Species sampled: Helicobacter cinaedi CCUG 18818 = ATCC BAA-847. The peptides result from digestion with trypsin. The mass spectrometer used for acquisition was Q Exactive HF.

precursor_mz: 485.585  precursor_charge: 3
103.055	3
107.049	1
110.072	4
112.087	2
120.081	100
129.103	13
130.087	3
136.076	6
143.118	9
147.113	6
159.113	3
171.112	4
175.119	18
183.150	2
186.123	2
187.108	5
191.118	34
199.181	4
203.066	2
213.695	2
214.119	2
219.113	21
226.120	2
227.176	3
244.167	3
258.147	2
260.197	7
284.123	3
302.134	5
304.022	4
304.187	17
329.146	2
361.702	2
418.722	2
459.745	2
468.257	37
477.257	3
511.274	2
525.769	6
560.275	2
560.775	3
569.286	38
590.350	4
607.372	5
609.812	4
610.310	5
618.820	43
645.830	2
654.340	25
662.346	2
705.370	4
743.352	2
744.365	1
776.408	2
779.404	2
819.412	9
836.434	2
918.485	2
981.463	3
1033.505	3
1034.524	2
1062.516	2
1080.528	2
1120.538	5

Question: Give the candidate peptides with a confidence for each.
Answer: FAVSDVNDLYRR (confidence 99%)

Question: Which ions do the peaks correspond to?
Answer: {"y(1)": 175.12, "y(4)": 607.37, "y(4)++": 304.19, "y(5)++": 361.70, "y(6)": 836.43, "y(6)++": 418.72, "y(7)++": 468.26, "y(8)++": 525.77, "y(9)++": 569.29, "y(10)++": 618.82, "y(11)++": 654.34, "b(2)": 219.11, "y(3)-NH3": 477.26, "y(5)-NH3": 705.37, "y(6)-NH3": 819.41, "y(7)-NH3": 918.49, "y(7)-NH3++": 459.75, "y(8)-NH3": 1033.51, "y(9)-NH3": 1120.54, "y(9)-NH3++": 560.78, "y(10)-H2O++": 609.81, "y(10)-NH3++": 610.31, "y(11)-NH3++": 645.83, "a(2)": 191.12, "AV-CO internal": 143.12, "VS-CO internal": 159.11, "AV internal": 171.11, "VN-CO internal": 186.12, "VS internal": 187.11, "SD internal": 203.07, "VN internal": 214.12, "AVS internal": 258.15, "VSD-H2O internal": 284.12, "VSD internal": 302.13, "DVN internal": 329.15, "imm(R-NH3)": 112.09, "imm(F)": 120.08, "imm(Y)": 136.08}

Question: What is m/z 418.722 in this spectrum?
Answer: m/z 418.722 is labelled y(6)++, which refers to the last 6 residues (NDLYRR), charge 2+.

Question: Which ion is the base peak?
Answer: The identity of the m/z 120.081 peak is imm(F): the immonium ion of phenylalanine.